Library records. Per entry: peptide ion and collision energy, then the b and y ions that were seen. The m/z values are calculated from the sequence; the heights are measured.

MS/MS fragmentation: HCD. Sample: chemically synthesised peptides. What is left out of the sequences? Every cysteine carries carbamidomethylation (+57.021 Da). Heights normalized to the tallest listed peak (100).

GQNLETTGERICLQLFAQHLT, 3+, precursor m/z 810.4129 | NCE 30
186.087 100 b2
300.130 58 b3
370.208 43 y3
413.214 21 b4
498.267 8 y4
542.257 6 b5
569.304 28 y5
672.361 4 y11²⁺
716.373 22 y6
829.457 14 y7
843.443 20 y14²⁺
857.433 8 b15²⁺
893.967 25 y15²⁺
944.491 50 y16²⁺
957.515 7 y8
966.486 11 b17²⁺
1009.012 60 y17²⁺
1065.554 18 y18²⁺
1122.576 29 y19²⁺
1230.630 5 y10
1359.632 8 b12

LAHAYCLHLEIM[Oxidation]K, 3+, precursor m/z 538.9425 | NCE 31
147.113 100 y1
185.128 36 b2
294.148 26 y2
322.187 45 b3
393.224 15 b4
393.713 10 y6²⁺
407.232 45 y3
483.734 16 b8²⁺
536.275 27 y4
540.276 18 b9²⁺
604.798 47 b10²⁺
611.802 32 y9²⁺
647.320 78 y10²⁺
649.359 40 y5
661.340 34 b11²⁺
715.850 55 y11²⁺

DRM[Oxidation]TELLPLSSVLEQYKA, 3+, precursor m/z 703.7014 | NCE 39
218.150 26 y2
260.613 1 b4²⁺
272.135 3 b2
325.134 7 b5²⁺
381.213 15 y3
381.676 6 b6²⁺
419.171 3 b3
438.218 7 b7²⁺
486.745 12 b8²⁺
509.272 12 y4
520.218 5 b4
543.287 1 b9²⁺
617.838 2 y11²⁺
638.314 17 y5
649.261 60 b5
751.398 23 y6
762.345 85 b6
850.467 7 y7
875.429 100 b7
937.499 9 y8
1024.531 20 y9
1085.566 3 b9
1137.615 6 y10
1234.668 8 y11
1259.630 1 b11

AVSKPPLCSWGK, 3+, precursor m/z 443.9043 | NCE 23
147.113 4 y1
171.113 21 b2
204.134 1 y2
242.150 1 b5²⁺
258.145 1 b3
290.676 4 b6²⁺
319.142 1 y5²⁺
390.214 1 y3
472.737 66 y8²⁺
477.246 4 y4
536.784 5 y9²⁺
580.300 100 y10²⁺
629.834 12 y11²⁺
637.276 8 y5
693.429 1 b7
847.413 5 y7
940.492 1 b9
944.466 42 y8

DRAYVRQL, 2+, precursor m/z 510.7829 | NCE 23
132.102 1 y1
260.160 1 y2
272.135 3 b2
343.172 1 b3
381.206 8 b6²⁺
416.262 1 y3
445.236 5 b7²⁺
453.269 100 y7²⁺
506.236 1 b4
515.330 2 y4
678.393 2 y5
749.430 5 y6

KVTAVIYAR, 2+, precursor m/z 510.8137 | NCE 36
175.119 11 y1
228.171 6 b2
246.156 2 y2
329.218 1 b3
400.255 1 b4
409.219 6 y3
499.324 1 b5
522.303 14 y4
612.408 1 b6
621.372 16 y5
692.409 20 y6
793.457 100 y7
892.525 31 y8

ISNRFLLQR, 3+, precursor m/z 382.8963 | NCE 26
175.119 1 y1
201.123 1 b2
208.634 1 y3²⁺
236.137 1 b4²⁺
303.178 2 y2
309.672 1 b5²⁺
366.214 1 b6²⁺
416.262 4 y3
416.761 1 y6²⁺
471.267 1 b4
473.783 12 y7²⁺
517.299 100 y8²⁺
529.346 1 y4
618.336 2 b5
676.414 1 y5
731.420 1 b6

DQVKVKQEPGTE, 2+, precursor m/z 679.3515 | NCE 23
148.060 1 y1
244.093 46 b2
249.108 6 y2
306.130 2 y3
343.161 29 b3
403.182 100 y4
471.256 7 b4
478.264 1 b8²⁺
508.275 13 y9²⁺
526.790 9 b9²⁺
532.225 10 y5
555.301 8 b10²⁺
557.809 28 y10²⁺
570.325 27 b5
605.825 53 b11²⁺
621.838 53 y11²⁺
660.284 8 y6
698.420 9 b6
788.378 24 y7
826.478 9 b7
887.447 23 y8
955.521 50 b8
1015.542 19 y9
1114.610 7 y10

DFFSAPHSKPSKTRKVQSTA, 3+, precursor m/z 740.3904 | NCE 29
191.103 12 y2
263.103 36 b2
410.171 12 b3
497.203 6 b4
601.846 7 y11²⁺
709.410 8 y13²⁺
777.939 13 y14²⁺
826.466 100 y15²⁺
861.984 13 y16²⁺
905.500 50 y17²⁺
971.518 6 b17²⁺
979.034 47 y18²⁺